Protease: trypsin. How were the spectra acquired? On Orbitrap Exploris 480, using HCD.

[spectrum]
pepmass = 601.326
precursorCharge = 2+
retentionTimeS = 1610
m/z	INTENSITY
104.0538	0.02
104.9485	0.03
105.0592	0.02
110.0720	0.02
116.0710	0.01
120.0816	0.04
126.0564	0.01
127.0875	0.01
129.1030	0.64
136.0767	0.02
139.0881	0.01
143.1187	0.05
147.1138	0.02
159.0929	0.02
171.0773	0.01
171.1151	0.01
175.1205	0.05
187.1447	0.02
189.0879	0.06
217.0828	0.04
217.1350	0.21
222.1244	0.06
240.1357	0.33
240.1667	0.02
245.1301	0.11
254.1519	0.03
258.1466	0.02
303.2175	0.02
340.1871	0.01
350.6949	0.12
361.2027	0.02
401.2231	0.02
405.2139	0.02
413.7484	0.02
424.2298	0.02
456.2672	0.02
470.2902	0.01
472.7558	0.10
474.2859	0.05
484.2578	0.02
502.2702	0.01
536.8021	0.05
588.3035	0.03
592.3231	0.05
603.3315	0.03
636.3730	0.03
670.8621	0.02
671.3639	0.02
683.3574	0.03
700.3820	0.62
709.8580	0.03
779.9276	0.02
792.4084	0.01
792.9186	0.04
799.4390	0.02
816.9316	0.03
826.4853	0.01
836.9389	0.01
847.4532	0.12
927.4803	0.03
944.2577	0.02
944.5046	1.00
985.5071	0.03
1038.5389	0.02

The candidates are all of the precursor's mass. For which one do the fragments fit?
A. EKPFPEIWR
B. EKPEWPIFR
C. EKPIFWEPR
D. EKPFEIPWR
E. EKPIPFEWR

The answer is A.

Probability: 0.99
Peak labels:
| m/z | ion |
|---|---|
| 120.0816 | F immonium |
| 159.0929 | W immonium |
| 175.1205 | y1 |
| 217.1350 | internal PF-CO |
| 240.1357 | b2-H2O |
| 245.1301 | internal PF |
| 258.1466 | b2 |
| 340.1871 | internal PEI |
| 350.6949 | y5²⁺ |
| 361.2027 | y2 |
| 424.2298 | y6²⁺ |
| 472.7558 | y7²⁺ |
| 474.2859 | y3 |
| 484.2578 | b4-H2O |
| 502.2702 | b4 |
| 536.8021 | y8²⁺ |
| 592.3231 | precursor-H2O²⁺ |
| 603.3315 | y4 |
| 683.3574 | y5-NH3 |
| 700.3820 | y5 |
| 847.4532 | y6 |
| 927.4803 | y7-NH3 |
| 944.5046 | y7 |